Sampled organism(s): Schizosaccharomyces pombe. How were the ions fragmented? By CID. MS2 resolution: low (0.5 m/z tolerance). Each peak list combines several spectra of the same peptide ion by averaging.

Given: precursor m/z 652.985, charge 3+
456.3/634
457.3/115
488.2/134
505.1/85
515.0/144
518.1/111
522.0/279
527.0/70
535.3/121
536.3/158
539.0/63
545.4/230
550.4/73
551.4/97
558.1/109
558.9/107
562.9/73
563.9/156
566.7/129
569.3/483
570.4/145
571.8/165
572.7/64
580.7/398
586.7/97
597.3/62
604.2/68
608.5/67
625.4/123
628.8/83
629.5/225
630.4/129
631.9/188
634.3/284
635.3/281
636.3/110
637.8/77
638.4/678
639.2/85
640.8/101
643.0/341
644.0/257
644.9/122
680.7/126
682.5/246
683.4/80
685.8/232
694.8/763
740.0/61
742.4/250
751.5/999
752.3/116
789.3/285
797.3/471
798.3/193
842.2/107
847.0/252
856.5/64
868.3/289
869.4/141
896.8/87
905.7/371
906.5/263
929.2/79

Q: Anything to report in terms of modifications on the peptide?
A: Yes, it is modified: carbamidomethylation on C9.

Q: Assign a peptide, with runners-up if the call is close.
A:
1. MHELSDESC(+57.02)ADILPLVK [99%]

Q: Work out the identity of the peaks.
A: y4 = 456.3 | y5 = 569.3 | y6 = 682.5 | y7 = 797.3 | y9 2+ = 515.0 | b7 = 842.2 | b8 = 929.2 | b9 2+ = 545.4 | b10 2+ = 580.7 | b11 2+ = 638.4 | b12 2+ = 694.8 | b13 2+ = 751.5 | b15 2+ = 856.5 | b16 2+ = 905.7 | y4 isotope = 457.3 | y5 isotope = 570.4 | y6 isotope = 683.4 | y7 isotope = 798.3

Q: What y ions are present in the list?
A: y4, y5, y6, y7 and y9.

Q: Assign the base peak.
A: m/z 751.5 = b13 2+; the first 13 residues (MHELSDESCADIL), charge 2+.

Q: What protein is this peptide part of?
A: Adenosine 5'-monophosphoramidase hnt1 (hnt1, O94586), residues 49 to 65.

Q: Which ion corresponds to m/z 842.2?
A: At m/z 842.2: b7, corresponding to the first 7 residues (MHELSDE), charge 1+.